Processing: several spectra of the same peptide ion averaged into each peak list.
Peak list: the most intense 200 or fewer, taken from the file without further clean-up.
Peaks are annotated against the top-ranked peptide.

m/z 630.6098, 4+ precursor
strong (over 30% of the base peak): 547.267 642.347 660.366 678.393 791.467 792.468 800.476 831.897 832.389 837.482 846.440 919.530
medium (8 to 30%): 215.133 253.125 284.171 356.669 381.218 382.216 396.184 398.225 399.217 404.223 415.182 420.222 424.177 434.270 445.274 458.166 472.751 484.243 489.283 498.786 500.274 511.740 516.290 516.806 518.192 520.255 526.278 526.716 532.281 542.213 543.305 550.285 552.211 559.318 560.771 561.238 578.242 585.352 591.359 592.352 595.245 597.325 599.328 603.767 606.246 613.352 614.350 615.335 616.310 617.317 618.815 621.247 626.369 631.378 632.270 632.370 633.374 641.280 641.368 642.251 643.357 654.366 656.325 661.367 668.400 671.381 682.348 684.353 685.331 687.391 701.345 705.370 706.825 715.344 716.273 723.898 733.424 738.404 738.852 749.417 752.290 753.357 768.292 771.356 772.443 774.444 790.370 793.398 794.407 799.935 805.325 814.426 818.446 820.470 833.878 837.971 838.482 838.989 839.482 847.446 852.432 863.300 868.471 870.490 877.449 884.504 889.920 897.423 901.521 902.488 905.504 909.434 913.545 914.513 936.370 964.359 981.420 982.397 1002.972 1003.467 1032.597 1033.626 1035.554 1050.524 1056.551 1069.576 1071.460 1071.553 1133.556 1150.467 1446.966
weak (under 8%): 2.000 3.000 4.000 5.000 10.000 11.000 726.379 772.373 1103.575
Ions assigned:
| m/z | ion |
|---|---|
| 284.171 | y2 +HK |
| 381.218 | y3 +P |
| 591.359 | y5 +PL |
| 678.393 | y6 +S |
| 791.467 | y7 +L |
| 919.530 | y8 +Q |
| 1032.597 | y9 +L |
| 516.806 | y9^2+ |
| 837.482 | y15^2+ |
| 654.366 | y17^3+ +TW |
| 559.318 | b6 |
| 660.366 | b7 +T |
| 846.440 | b8 +W |
| 1056.551 | b10 +PI |
| 774.444 | y7-NH3 |
| 901.521 | y8-H2O |
| 902.488 | y8-NH3 |
| 723.898 | y13-NH3^2+ |
| 1069.576 | y19-NH3^2+ |
| 642.347 | b7-H2O |
| 632.370 | a7 |
| 818.446 | a8 |
| 643.357 | b7-H2O iso1 |
| 661.367 | b7 iso1 |
| 792.468 | y7 iso1 |
| 837.971 | y15^2+ iso1 |
| 838.482 | y15^2+ iso2 |
| 838.989 | y15^2+ iso3 |
| 847.446 | b8 iso1 |
Best match: LPPGPPTWPIFGNLLQLSPLPHK, 0.99
PTMs: none; Monoisotopic mass: 2518.4100 Da; Residues the ladder does not order: L1-P6, P9-I10, F11-L14, P19-L20, H22-K23

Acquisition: Organism of origin: Zea mays. Fragmentation was done with CID.